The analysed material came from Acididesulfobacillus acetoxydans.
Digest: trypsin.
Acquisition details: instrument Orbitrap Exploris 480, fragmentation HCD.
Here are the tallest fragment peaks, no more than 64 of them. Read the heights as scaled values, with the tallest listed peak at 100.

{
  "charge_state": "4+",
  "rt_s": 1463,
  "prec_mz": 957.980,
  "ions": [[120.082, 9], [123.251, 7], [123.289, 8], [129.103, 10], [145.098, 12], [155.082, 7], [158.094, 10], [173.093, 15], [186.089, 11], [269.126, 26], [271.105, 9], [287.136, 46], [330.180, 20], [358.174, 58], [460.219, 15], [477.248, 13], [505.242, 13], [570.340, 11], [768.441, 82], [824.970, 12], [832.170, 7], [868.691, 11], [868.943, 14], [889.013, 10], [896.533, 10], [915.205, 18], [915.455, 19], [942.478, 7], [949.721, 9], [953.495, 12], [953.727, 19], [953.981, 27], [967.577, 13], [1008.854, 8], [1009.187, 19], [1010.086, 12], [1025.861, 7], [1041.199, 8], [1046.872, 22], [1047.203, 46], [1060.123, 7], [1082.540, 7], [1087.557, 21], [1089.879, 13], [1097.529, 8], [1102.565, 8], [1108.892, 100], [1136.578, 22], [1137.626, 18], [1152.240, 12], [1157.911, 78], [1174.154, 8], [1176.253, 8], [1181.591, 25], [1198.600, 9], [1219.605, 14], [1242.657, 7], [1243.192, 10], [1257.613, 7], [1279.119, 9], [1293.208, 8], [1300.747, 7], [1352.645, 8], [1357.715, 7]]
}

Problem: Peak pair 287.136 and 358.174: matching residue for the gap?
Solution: Difference 71.038, in line with alanine (A) (residue mass 71.037).

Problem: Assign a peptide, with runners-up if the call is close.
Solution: {"ATNAFGENYM(ox)ETHNDVLEKYGKYGLAKPTPANLR": "99%"}

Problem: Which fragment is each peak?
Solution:
| m/z | ion |
|---|---|
| 120.08 | Imm-F |
| 145.10 | a2 |
| 155.08 | b2-H2O |
| 158.09 | y1-NH3 |
| 173.09 | b2 |
| 186.09 | internal-NA |
| 269.13 | b3-H2O |
| 287.14 | b3 |
| 330.18 | a4 |
| 358.17 | b4 |
| 477.25 | a5 |
| 505.24 | b5 |
| 570.34 | y5 |
| 768.44 | y7 |
| 824.97 | y15++ |
| 889.01 | y16++ |
| 896.53 | y8 |
| 953.73 | p-NH3++++ |
| 953.98 | p-NH3++++ isotope |
| 967.58 | y9 |
| 1008.85 | y26+++ |
| 1009.19 | y26+++ isotope |
| 1010.09 | y18++ |
| 1046.87 | y27+++ |
| 1047.20 | y27+++ isotope |
| 1089.88 | y28+++ |
| 1108.89 | y29+++ |
| 1157.91 | y30+++ |
| 1174.15 | y21++ |
| 1181.59 | y31+++ |
| 1219.61 | y32+++ |
| 1293.21 | y23++ |
| 1300.75 | y12 |
| 1357.72 | y24++ |

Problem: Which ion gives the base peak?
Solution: You are looking at y29+++ at m/z 1108.892, which corresponds to the last 29 residues (GENYMETHNDVLEKYGKYGLAKPTPANLR), charge 3+.